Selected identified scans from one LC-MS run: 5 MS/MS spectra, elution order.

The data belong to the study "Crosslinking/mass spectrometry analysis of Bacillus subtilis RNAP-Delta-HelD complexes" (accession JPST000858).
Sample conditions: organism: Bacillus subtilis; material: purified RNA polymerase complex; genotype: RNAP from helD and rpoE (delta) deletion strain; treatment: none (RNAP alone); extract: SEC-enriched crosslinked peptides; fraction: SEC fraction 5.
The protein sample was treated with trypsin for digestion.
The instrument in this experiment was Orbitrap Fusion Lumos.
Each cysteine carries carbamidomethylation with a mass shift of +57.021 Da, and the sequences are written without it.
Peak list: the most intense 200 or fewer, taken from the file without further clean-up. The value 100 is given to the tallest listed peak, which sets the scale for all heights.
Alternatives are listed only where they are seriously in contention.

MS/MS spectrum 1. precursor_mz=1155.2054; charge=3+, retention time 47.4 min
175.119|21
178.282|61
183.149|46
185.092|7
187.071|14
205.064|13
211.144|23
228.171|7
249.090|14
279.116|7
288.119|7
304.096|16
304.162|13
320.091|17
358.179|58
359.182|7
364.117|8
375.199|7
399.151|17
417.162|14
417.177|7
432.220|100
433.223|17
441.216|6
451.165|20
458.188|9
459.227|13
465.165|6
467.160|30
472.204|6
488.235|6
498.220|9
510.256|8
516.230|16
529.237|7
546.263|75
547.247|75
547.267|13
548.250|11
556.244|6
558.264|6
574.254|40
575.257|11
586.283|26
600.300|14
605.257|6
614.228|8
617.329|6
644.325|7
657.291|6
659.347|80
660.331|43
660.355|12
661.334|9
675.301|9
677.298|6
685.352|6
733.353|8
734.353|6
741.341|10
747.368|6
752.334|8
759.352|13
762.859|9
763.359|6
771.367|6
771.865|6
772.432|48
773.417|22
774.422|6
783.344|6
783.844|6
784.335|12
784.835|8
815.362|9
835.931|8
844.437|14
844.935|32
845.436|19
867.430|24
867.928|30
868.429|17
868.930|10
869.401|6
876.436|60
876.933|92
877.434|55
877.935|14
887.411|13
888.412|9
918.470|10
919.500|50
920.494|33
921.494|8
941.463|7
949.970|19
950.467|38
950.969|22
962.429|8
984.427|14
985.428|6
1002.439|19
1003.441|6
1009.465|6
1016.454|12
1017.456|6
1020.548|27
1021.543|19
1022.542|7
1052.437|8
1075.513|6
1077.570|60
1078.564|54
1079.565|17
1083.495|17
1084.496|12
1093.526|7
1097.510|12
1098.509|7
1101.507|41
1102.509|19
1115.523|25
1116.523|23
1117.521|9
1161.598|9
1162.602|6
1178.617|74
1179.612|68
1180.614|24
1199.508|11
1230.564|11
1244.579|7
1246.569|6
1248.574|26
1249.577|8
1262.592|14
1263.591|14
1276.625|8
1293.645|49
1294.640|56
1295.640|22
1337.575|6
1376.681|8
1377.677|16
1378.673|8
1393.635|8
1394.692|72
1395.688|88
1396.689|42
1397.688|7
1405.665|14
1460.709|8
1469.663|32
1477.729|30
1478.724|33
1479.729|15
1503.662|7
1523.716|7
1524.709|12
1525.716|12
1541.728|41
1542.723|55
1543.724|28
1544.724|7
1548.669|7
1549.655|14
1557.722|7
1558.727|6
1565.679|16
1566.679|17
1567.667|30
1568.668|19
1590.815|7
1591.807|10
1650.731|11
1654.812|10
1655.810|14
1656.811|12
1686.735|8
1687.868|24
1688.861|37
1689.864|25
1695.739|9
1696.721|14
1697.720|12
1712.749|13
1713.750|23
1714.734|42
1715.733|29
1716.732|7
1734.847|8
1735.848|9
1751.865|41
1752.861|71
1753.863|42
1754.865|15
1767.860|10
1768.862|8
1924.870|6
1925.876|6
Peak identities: {"175.119": "y1", "304.162": "y2", "375.199": "y3", "432.220": "y4", "546.263": "y5", "659.347": "y6", "772.432": "y7", "919.500": "y8", "1020.548": "y9", "1077.570": "y10", "1178.617": "y11", "1293.645": "y12", "1394.692": "y13", "1541.728": "y14", "771.367": "y14^2", "1654.812": "y15", "1751.865": "y16", "876.436": "y16^2", "949.970": "y17^2", "1101.507": "y20^2", "288.119": "b3", "417.162": "b4", "516.230": "b5", "644.325": "b6", "759.352": "b7", "887.411": "b8", "1016.454": "b9", "1115.523": "b10", "558.264": "b10^2", "1262.592": "b11", "1393.635": "b12", "1565.679": "b14", "783.344": "b14^2", "1712.749": "b15", "529.237": "y5-NH3", "1161.598": "y11-NH3", "1276.625": "y12-NH3", "1376.681": "y13-H2O", "1377.677": "y13-NH3", "1477.729": "y14-CH4SO", "1523.716": "y14-H2O", "1524.709": "y14-NH3", "762.859": "y14-NH3^2", "1590.815": "y15-CH4SO", "1687.868": "y16-CH4SO", "1734.847": "y16-NH3", "844.437": "y16-CH4SO^2", "867.430": "y16-H2O^2", "867.928": "y16-NH3^2", "941.463": "y17-NH3^2", "399.151": "b4-H2O", "498.220": "b5-H2O", "741.341": "b7-H2O", "869.401": "b8-H2O", "1097.510": "b10-H2O", "1244.579": "b11-H2O", "488.235": "a5", "183.149": "int(PI-CO)", "187.071": "int(GE)", "211.144": "int(PI)", "228.171": "int(VK)", "249.090": "int(M[+15.9949]T)", "279.116": "int(FM)", "304.096": "int(MGD)", "358.179": "int(PIM[+15.9949])", "364.117": "int(M[+15.9949]TD)", "417.177": "int(GDFP)", "451.165": "int(FMGD)", "459.227": "int(PIM[+15.9949]T)", "465.165": "int(M[+15.9949]TDT)", "472.204": "int(DQEV)", "574.254": "int(PIM[+15.9949]TD)", "675.301": "int(PIM[+15.9949]TDT)", "359.182": "int(PIM[+15.9949]) M+1", "433.223": "y4 M+1", "547.267": "y5 M+1", "575.257": "int(PIM[+15.9949]TD) M+1", "660.355": "y6 M+1", "763.359": "y14-NH3^2 M+1", "771.865": "y14^2 M+1", "783.844": "b14^2 M+1", "868.429": "y16-NH3^2 M+1", "868.930": "y16-NH3^2 M+2", "876.933": "y16^2 M+1", "877.434": "y16^2 M+2", "877.935": "y16^2 M+3", "888.412": "b8 M+1", "950.467": "y17^2 M+1", "950.969": "y17^2 M+2", "1017.456": "b9 M+1", "1021.543": "y9 M+1", "1022.542": "y9 M+2", "1078.564": "y10 M+1", "1079.565": "y10 M+2", "1098.509": "b10-H2O M+1", "1116.523": "b10 M+1", "1117.521": "b10 M+2", "1162.602": "y11-NH3 M+1", "1179.612": "y11 M+1", "1180.614": "y11 M+2", "1263.591": "b11 M+1", "1294.640": "y12 M+1", "1295.640": "y12 M+2", "1378.673": "y13-NH3 M+1", "1395.688": "y13 M+1", "1396.689": "y13 M+2", "1397.688": "y13 M+3", "1478.724": "y14-CH4SO M+1", "1479.729": "y14-CH4SO M+2", "1525.716": "y14-NH3 M+1", "1542.723": "y14 M+1", "1543.724": "y14 M+2", "1544.724": "y14 M+3", "1566.679": "b14 M+1", "1591.807": "y15-CH4SO M+1", "1655.810": "y15 M+1", "1656.811": "y15 M+2", "1688.861": "y16-CH4SO M+1", "1689.864": "y16-CH4SO M+2", "1713.750": "b15 M+1", "1735.848": "y16-NH3 M+1", "1752.861": "y16 M+1", "1753.863": "y16 M+2", "1754.865": "y16 M+3"}
Plausible peptides:
* ETGEVKDQEVFMGDFPIM[+15.9949]TDTGTFIINGAER | 99%
Bonds covered: 27 of 30

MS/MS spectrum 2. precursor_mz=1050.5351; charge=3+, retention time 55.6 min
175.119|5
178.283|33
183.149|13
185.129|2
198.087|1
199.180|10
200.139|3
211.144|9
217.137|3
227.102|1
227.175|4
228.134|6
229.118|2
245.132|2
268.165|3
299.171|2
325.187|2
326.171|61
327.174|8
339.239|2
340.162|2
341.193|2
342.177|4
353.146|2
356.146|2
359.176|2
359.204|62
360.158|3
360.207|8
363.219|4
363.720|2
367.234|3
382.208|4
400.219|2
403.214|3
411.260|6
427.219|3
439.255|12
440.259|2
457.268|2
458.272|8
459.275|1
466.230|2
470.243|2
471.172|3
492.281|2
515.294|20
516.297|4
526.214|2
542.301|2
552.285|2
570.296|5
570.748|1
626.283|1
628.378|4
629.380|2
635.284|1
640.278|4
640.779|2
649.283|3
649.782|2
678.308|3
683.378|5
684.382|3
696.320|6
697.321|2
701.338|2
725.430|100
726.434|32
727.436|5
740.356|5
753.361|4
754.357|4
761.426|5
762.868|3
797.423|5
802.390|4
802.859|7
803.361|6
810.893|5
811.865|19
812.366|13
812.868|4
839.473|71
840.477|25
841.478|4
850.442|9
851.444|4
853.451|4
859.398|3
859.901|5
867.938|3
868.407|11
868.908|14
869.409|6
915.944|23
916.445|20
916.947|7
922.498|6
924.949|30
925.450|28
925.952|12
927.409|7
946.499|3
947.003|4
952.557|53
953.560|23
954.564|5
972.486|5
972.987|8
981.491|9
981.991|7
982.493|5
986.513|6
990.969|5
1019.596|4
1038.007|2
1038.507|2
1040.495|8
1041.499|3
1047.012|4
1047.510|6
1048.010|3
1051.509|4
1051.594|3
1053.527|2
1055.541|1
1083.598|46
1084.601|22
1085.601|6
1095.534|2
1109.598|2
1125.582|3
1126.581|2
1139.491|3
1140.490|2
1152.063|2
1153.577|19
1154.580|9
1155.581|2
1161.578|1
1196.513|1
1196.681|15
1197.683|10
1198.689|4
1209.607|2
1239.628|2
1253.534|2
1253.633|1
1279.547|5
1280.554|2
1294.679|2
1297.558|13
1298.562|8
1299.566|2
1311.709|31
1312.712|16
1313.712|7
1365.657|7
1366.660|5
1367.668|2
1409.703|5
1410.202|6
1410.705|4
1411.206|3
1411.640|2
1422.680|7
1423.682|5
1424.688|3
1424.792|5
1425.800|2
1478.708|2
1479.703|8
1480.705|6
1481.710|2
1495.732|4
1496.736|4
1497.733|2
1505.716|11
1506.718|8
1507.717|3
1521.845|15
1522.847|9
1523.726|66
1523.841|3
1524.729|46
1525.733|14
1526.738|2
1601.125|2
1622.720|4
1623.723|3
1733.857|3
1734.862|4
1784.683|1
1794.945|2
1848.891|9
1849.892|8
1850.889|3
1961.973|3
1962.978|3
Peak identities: {"175.119": "y1", "359.204": "y3", "458.272": "y4", "515.294": "y5", "628.378": "y6", "725.430": "y7", "363.219": "y7^2", "839.473": "y8", "952.557": "y9", "1083.598": "y10", "542.301": "y10^2", "1196.681": "y11", "1311.709": "y12", "1424.792": "y13", "1521.845": "y14", "761.426": "y14^2", "439.255": "b4", "927.409": "b8", "341.193": "y3-H2O", "342.177": "y3-NH3", "440.259": "y4-H2O", "1294.679": "y12-NH3", "411.260": "a4", "183.149": "int(LP-CO)", "200.139": "int(LN-CO)", "211.144": "int(LP)", "217.137": "int(IM-CO)", "227.102": "int(PE)", "228.134": "int(LN)", "229.118": "int(ID)", "245.132": "int(IM)", "268.165": "int(PLG)", "325.187": "int(LNP)", "326.171": "int(VPE)", "356.146": "int(PEE)", "359.176": "int(MLN)", "360.158": "int(DIM)", "367.234": "int(PLGV)", "382.208": "int(NPLG)", "471.172": "int(PEED)", "570.296": "int(PIDIM)", "683.378": "int(PIDIML)", "327.174": "int(VPE) M+1", "360.207": "y3 M+1", "363.720": "y7^2 M+1", "459.275": "y4 M+1", "516.297": "y5 M+1", "629.380": "y6 M+1", "684.382": "int(PIDIML) M+1", "726.434": "y7 M+1", "727.436": "y7 M+2", "840.477": "y8 M+1", "841.478": "y8 M+2", "953.560": "y9 M+1", "954.564": "y9 M+2", "1084.601": "y10 M+1", "1085.601": "y10 M+2", "1197.683": "y11 M+1", "1198.689": "y11 M+2", "1312.712": "y12 M+1", "1313.712": "y12 M+2", "1425.800": "y13 M+1", "1522.847": "y14 M+1", "1523.841": "y14 M+2"}
Plausible peptides:
* IVPEEDM[+15.9949]PYLPDGRPIDIMLNPLGVPSR | 98%
Bonds covered: 15 of 27

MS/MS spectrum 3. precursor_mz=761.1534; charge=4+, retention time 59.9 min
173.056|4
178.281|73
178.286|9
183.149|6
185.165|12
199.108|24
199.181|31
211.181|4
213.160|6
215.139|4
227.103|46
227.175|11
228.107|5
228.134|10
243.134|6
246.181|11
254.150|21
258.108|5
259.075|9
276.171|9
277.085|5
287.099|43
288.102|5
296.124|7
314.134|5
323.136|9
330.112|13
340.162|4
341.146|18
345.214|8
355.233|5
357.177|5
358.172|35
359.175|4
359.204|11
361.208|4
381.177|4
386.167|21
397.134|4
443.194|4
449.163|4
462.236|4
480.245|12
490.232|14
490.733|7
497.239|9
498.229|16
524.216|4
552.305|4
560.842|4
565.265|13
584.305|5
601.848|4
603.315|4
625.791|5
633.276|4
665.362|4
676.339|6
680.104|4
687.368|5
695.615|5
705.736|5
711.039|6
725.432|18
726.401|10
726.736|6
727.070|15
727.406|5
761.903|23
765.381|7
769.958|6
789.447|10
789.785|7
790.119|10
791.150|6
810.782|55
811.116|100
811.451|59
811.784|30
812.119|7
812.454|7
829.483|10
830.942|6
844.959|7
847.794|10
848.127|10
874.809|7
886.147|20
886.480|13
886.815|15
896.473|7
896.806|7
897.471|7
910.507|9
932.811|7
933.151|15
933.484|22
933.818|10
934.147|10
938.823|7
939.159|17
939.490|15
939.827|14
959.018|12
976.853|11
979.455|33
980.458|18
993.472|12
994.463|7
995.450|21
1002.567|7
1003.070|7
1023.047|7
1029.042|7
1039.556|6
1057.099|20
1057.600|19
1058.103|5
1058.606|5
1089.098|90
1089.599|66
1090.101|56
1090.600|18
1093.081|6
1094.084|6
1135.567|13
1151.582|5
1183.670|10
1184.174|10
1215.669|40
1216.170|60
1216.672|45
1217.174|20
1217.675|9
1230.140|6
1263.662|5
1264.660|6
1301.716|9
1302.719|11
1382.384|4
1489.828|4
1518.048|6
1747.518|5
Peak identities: {"246.181": "y2", "361.208": "y3", "565.265": "y5", "765.381": "y7", "1135.567": "y10", "1263.662": "y11", "1489.828": "y13", "1089.098": "y19^2", "726.401": "y19^3", "1215.669": "y22^2", "810.782": "y22^3", "886.147": "y24^3", "173.056": "b2", "287.099": "b3", "386.167": "b4", "932.811": "b26^3", "490.232": "y4-H2O", "1057.099": "y19-CH4SO^2", "1183.670": "y22-CH4SO^2", "358.172": "a4", "254.150": "int(PGV)", "296.124": "int(PES-H2O)", "314.134": "int(PES)", "381.177": "int(PEPG)", "480.245": "int(PEPGV)", "288.102": "b3 M+1", "359.175": "a4 M+1", "726.736": "y19^3 M+1", "811.116": "y22^3 M+1", "811.451": "y22^3 M+2", "811.784": "y22^3 M+3", "886.480": "y24^3 M+1", "886.815": "y24^3 M+2", "933.151": "b26^3 M+1", "933.484": "b26^3 M+2", "933.818": "b26^3 M+3", "1057.600": "y19-CH4SO^2 M+1", "1058.103": "y19-CH4SO^2 M+2", "1058.606": "y19-CH4SO^2 M+3", "1089.599": "y19^2 M+1", "1090.101": "y19^2 M+2", "1090.600": "y19^2 M+3", "1184.174": "y22-CH4SO^2 M+1", "1216.170": "y22^2 M+1", "1216.672": "y22^2 M+2", "1217.174": "y22^2 M+3", "1264.660": "y11 M+1"}
Plausible peptides:
* GDNVPEPGVPESFKVLIKELQSLGM[+15.9949]DVK | 90%
Bonds covered: 12 of 27

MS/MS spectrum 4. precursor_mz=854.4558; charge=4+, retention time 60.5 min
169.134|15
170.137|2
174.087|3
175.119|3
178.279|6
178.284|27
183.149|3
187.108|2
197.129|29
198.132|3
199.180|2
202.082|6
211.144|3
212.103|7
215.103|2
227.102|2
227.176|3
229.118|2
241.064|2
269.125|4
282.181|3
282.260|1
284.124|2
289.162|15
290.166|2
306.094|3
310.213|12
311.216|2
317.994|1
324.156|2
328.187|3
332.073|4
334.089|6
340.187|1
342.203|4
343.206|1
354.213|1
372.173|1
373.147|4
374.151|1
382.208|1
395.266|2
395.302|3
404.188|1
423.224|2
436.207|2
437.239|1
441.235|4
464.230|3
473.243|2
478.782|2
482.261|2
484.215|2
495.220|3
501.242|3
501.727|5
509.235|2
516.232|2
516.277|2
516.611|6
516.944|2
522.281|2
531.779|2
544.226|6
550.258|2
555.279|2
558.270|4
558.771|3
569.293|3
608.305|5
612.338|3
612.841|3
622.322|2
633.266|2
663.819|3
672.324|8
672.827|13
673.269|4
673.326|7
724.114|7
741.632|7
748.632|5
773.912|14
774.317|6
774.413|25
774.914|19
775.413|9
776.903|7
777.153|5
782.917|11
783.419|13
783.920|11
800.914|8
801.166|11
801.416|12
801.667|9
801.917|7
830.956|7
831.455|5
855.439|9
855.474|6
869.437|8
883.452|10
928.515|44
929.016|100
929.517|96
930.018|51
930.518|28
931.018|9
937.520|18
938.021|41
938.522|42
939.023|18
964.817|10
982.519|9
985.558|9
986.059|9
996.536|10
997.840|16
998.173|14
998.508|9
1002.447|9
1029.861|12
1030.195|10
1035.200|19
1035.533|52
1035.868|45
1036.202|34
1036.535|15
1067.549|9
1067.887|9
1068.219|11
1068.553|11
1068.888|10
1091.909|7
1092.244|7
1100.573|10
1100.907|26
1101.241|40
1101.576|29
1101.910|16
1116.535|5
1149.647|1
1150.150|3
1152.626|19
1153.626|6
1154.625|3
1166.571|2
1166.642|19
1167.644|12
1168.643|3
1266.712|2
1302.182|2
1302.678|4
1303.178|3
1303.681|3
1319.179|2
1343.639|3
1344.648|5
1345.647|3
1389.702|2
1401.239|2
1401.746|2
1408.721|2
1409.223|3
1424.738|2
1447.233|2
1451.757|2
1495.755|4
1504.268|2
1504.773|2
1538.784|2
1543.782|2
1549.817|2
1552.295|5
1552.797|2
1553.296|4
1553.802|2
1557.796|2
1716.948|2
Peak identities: {"175.119": "y1", "289.162": "y3", "404.188": "y4", "1100.573": "y10", "202.082": "b2", "373.147": "b4", "501.242": "b5", "436.207": "b8^2", "1002.447": "b9", "501.727": "b9^2", "558.270": "b10^2", "1343.639": "b12", "672.324": "b12^2", "484.215": "b5-NH3", "174.087": "a2", "290.166": "y3 M+1", "374.151": "b4 M+1", "558.771": "b10^2 M+1", "672.827": "b12^2 M+1", "673.326": "b12^2 M+2", "1344.648": "b12 M+1", "1345.647": "b12 M+2"}
Plausible peptides:
* NSGNKPSWMILDVLPIIPPEIRPMAQLDGGR | 90%
Bonds covered: 11 of 30

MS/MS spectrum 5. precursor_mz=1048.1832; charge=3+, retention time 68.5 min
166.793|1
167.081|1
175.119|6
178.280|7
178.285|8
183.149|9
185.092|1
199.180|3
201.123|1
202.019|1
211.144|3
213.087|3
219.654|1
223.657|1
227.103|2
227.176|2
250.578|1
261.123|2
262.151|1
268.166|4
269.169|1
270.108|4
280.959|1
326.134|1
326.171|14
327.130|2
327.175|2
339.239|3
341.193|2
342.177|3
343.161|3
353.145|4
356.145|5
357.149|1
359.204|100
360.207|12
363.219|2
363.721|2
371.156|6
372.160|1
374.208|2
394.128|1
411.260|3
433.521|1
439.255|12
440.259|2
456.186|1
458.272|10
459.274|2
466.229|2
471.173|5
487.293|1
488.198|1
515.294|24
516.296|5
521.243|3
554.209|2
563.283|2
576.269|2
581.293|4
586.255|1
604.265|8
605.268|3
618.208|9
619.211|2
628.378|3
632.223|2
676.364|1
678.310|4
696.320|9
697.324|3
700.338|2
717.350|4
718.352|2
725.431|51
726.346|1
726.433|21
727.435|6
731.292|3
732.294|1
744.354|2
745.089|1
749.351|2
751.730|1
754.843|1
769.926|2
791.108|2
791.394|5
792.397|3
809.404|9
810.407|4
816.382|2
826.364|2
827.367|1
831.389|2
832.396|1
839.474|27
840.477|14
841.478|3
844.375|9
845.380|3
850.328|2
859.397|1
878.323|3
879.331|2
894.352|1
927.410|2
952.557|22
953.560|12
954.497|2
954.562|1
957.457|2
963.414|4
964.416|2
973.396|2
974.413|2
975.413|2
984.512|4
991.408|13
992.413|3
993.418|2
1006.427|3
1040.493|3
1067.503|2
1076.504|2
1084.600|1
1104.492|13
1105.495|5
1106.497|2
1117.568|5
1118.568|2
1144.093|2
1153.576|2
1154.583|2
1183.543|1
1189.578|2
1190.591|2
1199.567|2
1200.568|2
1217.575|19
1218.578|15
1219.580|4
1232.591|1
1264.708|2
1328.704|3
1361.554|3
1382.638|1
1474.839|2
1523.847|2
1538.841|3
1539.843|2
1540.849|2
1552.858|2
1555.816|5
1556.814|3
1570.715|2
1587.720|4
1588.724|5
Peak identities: {"175.119": "y1", "262.151": "y2", "359.204": "y3", "458.272": "y4", "515.294": "y5", "628.378": "y6", "725.431": "y7", "363.219": "y7^2", "839.474": "y8", "952.557": "y9", "954.497": "y18^2", "227.176": "b2", "844.375": "b7", "1104.492": "b9", "341.193": "y3-H2O", "342.177": "y3-NH3", "440.259": "y4-H2O", "826.364": "b7-H2O", "1040.493": "b9-CH4SO", "199.180": "a2", "816.382": "a7", "1076.504": "a9", "167.081": "int(PS-H2O)", "183.149": "int(LP-CO)", "185.092": "int(PS)", "211.144": "int(LP)", "213.087": "int(PD)", "227.103": "int(PE)", "261.123": "int(PY)", "268.166": "int(PLG)", "270.108": "int(PDG)", "326.171": "int(PID)", "356.145": "int(PEE)", "371.156": "int(PDGT)", "374.208": "int(IM[+15.9949]L)", "439.255": "int(PIDI)", "471.173": "int(PEED)", "581.293": "int(PDGTPI)", "618.208": "int(PEEDM[+15.9949])", "269.169": "int(PLG) M+1", "327.175": "int(PID) M+1", "357.149": "int(PEE) M+1", "360.207": "y3 M+1", "363.721": "y7^2 M+1", "372.160": "int(PDGT) M+1", "459.274": "y4 M+1", "516.296": "y5 M+1", "619.211": "int(PEEDM[+15.9949]) M+1", "726.433": "y7 M+1", "727.435": "y7 M+2", "827.367": "b7-H2O M+1", "840.477": "y8 M+1", "841.478": "y8 M+2", "845.380": "b7 M+1", "953.560": "y9 M+1", "954.562": "y9 M+2", "1105.495": "b9 M+1", "1106.497": "b9 M+2"}
Plausible peptides:
* ILPEEDM[+15.9949]PYMPDGTPIDIM[+15.9949]LNPLGVPSR | 90%
Bonds covered: 13 of 27